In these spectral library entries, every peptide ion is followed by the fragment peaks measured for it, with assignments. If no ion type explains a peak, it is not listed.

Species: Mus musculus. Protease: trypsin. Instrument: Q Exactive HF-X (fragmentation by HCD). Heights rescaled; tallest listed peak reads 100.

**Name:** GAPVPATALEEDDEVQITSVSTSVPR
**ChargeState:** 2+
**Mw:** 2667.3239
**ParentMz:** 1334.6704
mass/charge    I(rel) %  Annotation
===================================
    197.128          22      int PV
    226.119         100          b3
    252.135          11 int PAT-H2O
    270.144          26     int PAT
    272.172          78          y2
    297.192          42          a4
    325.187          30          b4
    341.182          26    int PATA
    365.219          13    int APVP
    371.241          14          y3
    454.267          21   int PATAL
    458.272          19          y4
    493.280          12          b6
    559.320          17          y5
    583.310          19  int PATALE
    594.322          11          b7
    646.351          98          y6
    665.361          17          b8
    745.418          18          y7
    778.446          13          b9
    832.452          48          y8
    907.490           9         b10
    933.500          87          y9
   1046.584          43         y10
   1164.073          23   y22-NH3²⁺
   1172.583          61       y22²⁺
   1174.642          75         y11
   1270.637          15       y24²⁺
   1273.709          32         y12
   1402.750          26         y13
   1494.700          12         b15
   1517.769          27         y14
   1632.806          35         y15
   1761.855          50         y16
   1872.897          10     y17-H2O
   1873.877           8     y17-NH3
   1890.905          56         y17
   2003.980          48         y18
   2075.013          39         y19
   2176.066          26         y20
   2247.110          11         y21
Confidence: 0.99

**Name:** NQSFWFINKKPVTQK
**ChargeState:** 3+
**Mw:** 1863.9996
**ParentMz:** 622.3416
mass/charge    I(rel) %  Annotation
===================================
    129.102         100      y1-H2O
    147.113          25          y1
    159.092          47      imm. W
    226.082          38      b2-NH3
    228.134          13      int IN
    243.108          39          b2
    306.158          10   int FW-CO
    312.129           8      b3-H2O
    330.141           6          b3
    334.154          15      int FW
    376.219          26          y3
    421.186          14     int SFW
    528.331           7        y9²⁺
    572.341          51          y5
    601.866          24       y10²⁺
    694.909          26       y11²⁺
    695.405          31     y11²⁺+i
    700.443          13          y6
    768.445          17       y12²⁺
    803.450           8   y13-NH3²⁺
    811.969          36       y13²⁺
    942.573          14          y8
   1055.654           9          y9
   1202.735           6         y10
   1388.793           1         y11
Confidence: 0.99

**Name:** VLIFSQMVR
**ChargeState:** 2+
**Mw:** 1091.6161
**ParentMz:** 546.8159
mass/charge    I(rel) %  Annotation
===================================
     84.045           7  imm. Q-NH3
     86.097         100    imm. L/I
    120.081          21      imm. F
    175.119          17          y1
    185.165          58          a2
    213.160          55          b2
    233.165          10   int IF-CO
    261.158           5      int IF
    326.244           4          b3
    347.137           4     int SQM
    388.201           1      y3-NH3
    405.228           2          y3
    446.208           3    int SQMV
    533.281           4          y4
    620.318          27          y5
    749.379           2      y6-H2O
    750.362           2      y6-NH3
    767.387          47          y6
    880.471          37          y7
    993.553           4          y8
Confidence: 0.99

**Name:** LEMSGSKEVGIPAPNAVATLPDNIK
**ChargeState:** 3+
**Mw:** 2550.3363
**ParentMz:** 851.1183
mass/charge    I(rel) %  Annotation
===================================
    184.108           6   int PN-CO
    212.103          49      int PN
    215.139          17          a2
    243.134          21          b2
    283.140          60     int APN
    327.130          10     int PDN
    374.240           9          y3
    380.194          10    int PAPN
    382.209          24    int PNAV
    440.213          10    int LPDN
    451.230          27   int PAPNA
    453.244          11   int PNAVA
    550.296          12  int PAPNAV
    569.298           9      y5-NH3
    586.320          94          y5
    626.847          41       y12²⁺
    699.406          25          y6
    710.891          14       y14²⁺
    800.451          50          y7
    871.489         100          y8
    961.466          16          b9
    970.557          46          y9
   1018.488          27         b10
   1041.592          24         y10
   1113.561           9     b11-H2O
   1131.572          76         b11
   1155.636          15         y11
   1252.687          37         y12
   1271.673           8         a13
   1299.663          47         b13
   1323.734           7         y13
   1420.774          17         y14
Confidence: 0.99